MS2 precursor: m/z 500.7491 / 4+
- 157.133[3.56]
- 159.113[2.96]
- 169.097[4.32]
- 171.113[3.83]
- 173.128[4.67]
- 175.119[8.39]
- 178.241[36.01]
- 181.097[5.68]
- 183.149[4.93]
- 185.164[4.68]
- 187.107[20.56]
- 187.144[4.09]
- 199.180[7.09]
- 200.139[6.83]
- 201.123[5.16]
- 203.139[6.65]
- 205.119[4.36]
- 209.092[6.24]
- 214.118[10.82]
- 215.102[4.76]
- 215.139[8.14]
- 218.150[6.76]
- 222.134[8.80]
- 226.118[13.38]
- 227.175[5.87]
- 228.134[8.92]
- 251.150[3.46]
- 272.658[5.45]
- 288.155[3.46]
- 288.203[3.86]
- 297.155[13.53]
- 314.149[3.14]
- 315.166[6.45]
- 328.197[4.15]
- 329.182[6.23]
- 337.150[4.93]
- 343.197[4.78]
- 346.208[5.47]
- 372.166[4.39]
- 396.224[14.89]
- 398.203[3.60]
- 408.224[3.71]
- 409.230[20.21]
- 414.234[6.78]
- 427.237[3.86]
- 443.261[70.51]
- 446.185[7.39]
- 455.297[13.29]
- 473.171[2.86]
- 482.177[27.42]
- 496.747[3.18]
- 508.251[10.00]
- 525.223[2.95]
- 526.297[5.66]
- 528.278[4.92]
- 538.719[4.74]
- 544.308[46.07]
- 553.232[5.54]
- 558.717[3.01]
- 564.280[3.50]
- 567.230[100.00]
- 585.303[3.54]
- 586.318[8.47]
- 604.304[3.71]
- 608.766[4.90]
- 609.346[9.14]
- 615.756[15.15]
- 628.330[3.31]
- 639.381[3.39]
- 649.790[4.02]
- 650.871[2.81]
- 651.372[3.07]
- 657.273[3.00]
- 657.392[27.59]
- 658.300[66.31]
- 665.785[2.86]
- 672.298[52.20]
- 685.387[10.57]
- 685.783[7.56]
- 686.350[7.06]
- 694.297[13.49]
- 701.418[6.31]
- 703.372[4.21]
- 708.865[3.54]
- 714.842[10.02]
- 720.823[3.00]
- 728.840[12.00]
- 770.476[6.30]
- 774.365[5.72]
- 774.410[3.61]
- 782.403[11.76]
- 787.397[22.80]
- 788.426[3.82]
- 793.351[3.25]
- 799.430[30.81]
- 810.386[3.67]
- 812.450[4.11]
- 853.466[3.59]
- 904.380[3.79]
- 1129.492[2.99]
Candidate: VNAGDQPGADLGPLITPQAK with a calcium ion in place of two protons (+37.947 Da); the site is not settled - low, 40%
Precursor neutral mass: 1998.967 Da
Assigned peaks:
443.261 → y4
544.308 → y5
657.392 → y6
297.155 → int PQA
226.118 → int PGA
214.118 → b2
222.134 → y4^2
200.139 → y2-H2O
218.150 → y2
770.476 → y7
329.182 → y3-NH3
526.297 → y5-H2O
346.208 → y3
272.658 → y5^2
201.123 → y2-NH3
328.197 → y3-H2O
398.203 → int TPQA
639.381 → y6-H2O
793.351 → b9-NH3

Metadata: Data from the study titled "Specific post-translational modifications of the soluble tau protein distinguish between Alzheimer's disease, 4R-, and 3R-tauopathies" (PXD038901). The sample was obtained from Homo sapiens. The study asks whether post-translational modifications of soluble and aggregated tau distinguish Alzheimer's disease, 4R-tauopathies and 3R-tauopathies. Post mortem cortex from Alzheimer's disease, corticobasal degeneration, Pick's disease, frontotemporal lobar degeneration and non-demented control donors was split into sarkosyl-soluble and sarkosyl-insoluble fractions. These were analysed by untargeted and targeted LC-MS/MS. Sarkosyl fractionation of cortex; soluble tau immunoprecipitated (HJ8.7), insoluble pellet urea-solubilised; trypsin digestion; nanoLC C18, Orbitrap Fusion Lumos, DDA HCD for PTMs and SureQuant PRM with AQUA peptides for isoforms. Sample details: material: post mortem brain cortex. Digestion of the proteins employed trypsin. Precursors were fragmented using HCD; instrument: Orbitrap Fusion Lumos.